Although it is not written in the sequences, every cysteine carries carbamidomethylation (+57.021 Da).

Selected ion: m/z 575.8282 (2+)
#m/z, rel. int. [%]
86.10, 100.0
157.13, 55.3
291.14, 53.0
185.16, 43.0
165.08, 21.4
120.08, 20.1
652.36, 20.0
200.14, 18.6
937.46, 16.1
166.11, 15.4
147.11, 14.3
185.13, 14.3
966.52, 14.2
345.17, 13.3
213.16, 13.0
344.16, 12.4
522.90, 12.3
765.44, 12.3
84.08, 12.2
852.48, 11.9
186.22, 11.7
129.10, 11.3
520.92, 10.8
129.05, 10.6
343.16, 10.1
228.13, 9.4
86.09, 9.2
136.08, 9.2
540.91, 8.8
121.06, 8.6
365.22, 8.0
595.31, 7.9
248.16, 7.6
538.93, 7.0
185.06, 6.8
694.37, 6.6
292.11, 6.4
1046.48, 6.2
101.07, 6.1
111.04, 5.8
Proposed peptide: ALNSIGAYLTK
Certainty: very strong, 99%
PTMs: none | Molecular formula: C52H87N13O16 | Monoisotopic mass: 1149.6394 Da | Precursor mass error: +2.1 ppm | Matched intensity: 43% | Cleavages seen: 6 of 10 | Residues the ladder does not order: A1-L2, G6-L9
Matched peaks:
  147.11 y1 +K
  248.16 y2 +T
  652.36 y6
  765.44 y7 +I
  852.48 y8 +S
  966.52 y9 +N
  185.13 b2 +AL
  129.10 y1-H2O
  157.13 a2
  84.08 K-NH3 immonium
  86.10 L/I immonium
  136.08 Y immonium

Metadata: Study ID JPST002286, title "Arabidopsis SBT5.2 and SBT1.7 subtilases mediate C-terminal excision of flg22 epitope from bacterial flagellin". Recorded for this sample: organism: Arabidopsis thaliana; strain: Columbia; material: native 2D gel piece of submerged culture medium; genotype: wild type; medium: B5 liquid medium with 1% sucrose; extract: in-gel Lys-C/trypsin digest. Digested with trypsin. Precursors were fragmented using HCD; instrument: Q Exactive.